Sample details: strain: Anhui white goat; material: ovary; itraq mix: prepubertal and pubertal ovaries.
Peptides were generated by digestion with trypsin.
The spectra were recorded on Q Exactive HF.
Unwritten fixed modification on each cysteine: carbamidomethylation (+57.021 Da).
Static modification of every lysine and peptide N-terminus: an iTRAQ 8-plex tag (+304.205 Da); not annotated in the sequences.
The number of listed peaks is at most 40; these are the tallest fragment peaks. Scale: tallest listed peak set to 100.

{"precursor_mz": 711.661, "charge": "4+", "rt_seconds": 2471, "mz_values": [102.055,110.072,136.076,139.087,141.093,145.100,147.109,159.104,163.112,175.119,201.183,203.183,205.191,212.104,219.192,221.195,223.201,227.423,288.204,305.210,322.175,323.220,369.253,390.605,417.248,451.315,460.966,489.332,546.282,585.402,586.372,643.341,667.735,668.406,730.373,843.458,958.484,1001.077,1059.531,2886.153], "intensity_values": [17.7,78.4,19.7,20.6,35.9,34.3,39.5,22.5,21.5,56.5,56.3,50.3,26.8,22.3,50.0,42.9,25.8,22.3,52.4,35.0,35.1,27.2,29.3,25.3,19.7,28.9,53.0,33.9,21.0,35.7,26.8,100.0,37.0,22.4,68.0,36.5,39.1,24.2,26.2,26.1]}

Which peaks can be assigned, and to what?
175.12 [y1 +R]; 288.20 [y2 +L]; 417.25 [y3 +E]; 546.28 [y4 +E]; 643.34 [y5 +P]; 322.18 [y5 2+]; 730.37 [y6 +S]; 843.46 [y7 +I]; 958.48 [y8 +D]; 1059.53 [y9 +T]; 390.61 [b2 3+ +KK]; 667.74 [b10 3+]; 212.10 [internal-PN]; 102.06 [imm E]

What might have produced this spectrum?
  KKPNISGFTDISPEELR	99%

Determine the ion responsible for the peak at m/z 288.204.
Ion y2 is the peak at m/z 288.204: the last 2 residues (LR), charge 1+.

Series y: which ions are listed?
y1, y2, y3, y4, y5, y6, y7, y8 and y9.